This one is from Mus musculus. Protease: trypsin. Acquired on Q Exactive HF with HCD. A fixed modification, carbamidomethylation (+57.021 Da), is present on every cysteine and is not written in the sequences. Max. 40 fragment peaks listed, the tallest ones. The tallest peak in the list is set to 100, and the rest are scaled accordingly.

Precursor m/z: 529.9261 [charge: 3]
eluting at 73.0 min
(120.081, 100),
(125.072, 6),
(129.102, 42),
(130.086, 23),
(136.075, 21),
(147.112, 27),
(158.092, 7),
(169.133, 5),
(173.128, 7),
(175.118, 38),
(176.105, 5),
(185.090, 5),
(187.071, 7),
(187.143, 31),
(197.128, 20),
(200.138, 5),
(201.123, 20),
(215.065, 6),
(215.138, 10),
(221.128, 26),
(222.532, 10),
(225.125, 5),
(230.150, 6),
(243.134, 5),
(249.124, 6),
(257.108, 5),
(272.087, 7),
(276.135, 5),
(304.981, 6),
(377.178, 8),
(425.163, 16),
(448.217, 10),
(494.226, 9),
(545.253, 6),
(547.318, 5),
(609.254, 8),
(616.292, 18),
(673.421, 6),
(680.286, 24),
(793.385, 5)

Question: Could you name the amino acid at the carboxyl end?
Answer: Lysine, K.

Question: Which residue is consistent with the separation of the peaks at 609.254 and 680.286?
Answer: The peaks are 71.032 apart, matching alanine (A) with residue mass 71.037.

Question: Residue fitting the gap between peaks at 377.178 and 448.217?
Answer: That is a gap of 71.039, so it matches alanine (A) (residue mass 71.037).

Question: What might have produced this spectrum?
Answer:
1) TFQAFVTIADAEM[+15.9949]K (secure, 99%)

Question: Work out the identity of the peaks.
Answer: 120.081 imm F; 129.102 y1-H2O; 130.086 y1-NH3; 147.112 y1; 173.128 int(VT-CO); 187.071 int(AD); 187.143 int(TI-CO); 197.128 int(TI-H2O); 201.123 int(VT); 215.138 int(TI); 221.128 a2; 230.150 y2-CH4SO; 249.124 b2; 276.135 y2-H2O; 377.178 b3; 448.217 b4; 494.226 y4; 545.253 y5-CH4SO; 609.254 y5; 616.292 y6-CH4SO; 680.286 y6; 793.385 y7

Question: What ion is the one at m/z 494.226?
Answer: The peak at m/z 494.226 is the ion y4, which here means the last 4 residues (AEMK), charge 1+.

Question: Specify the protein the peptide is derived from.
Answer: Spermatogenesis-associated protein 22 (Spata22, Q5SV06), residues 336 to 349.

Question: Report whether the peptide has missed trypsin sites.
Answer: Zero.